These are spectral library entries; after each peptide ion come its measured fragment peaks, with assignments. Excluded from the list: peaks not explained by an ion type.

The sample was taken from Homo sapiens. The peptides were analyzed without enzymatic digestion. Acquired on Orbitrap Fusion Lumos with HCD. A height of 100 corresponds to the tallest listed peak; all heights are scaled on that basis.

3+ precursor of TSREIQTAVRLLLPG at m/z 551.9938
173.092	72	y2
286.176	3	y3
563.304	2	b10-NH3++
571.818	4	b10++
587.316	1	b5
628.361	6	b11++
675.899	2	b12-H2O++
684.903	37	b12++
732.439	4	b13-H2O++
732.939	5	b13-H2O++ M+1
741.444	100	b13++
767.515	3	y7
838.553	1	y8
939.600	2	y9
How sure: 0.99

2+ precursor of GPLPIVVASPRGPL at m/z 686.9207
127.087	34	a2
155.082	56	b2
171.113	10	internal VA
211.144	55	y2-H2O
250.155	9	b3-H2O
268.165	20	b3
310.212	38	internal PIV
409.281	13	internal PIVV
450.307	10	a5
478.303	9	b5
539.331	17	y5
549.377	10	a6
553.340	37	y11++
577.371	11	b6
626.363	40	y6
697.400	83	y7
796.469	99	y8
895.537	93	y9
1008.624	22	y10
1105.674	100	y11
1218.764	10	y12
How sure: 0.99

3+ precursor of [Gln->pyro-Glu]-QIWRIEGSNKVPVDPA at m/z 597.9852
159.092	8	imm. W
185.092	7	internal DP-CO
187.108	100	y2
197.129	9	a2
213.087	6	internal DP
302.135	14	y3
312.155	34	internal PVD
498.256	5	y5
567.305	8	b4
638.843	15	b11-H2O++
647.850	37	b11++
680.391	7	b5
696.377	6	b12++
745.909	5	b13++
746.411	7	b13++ M+1
803.424	25	b14++
809.432	16	b6
866.450	6	b7
953.484	6	b8
1067.529	10	b9
1195.624	9	b10
1294.693	12	b11
How sure: 0.99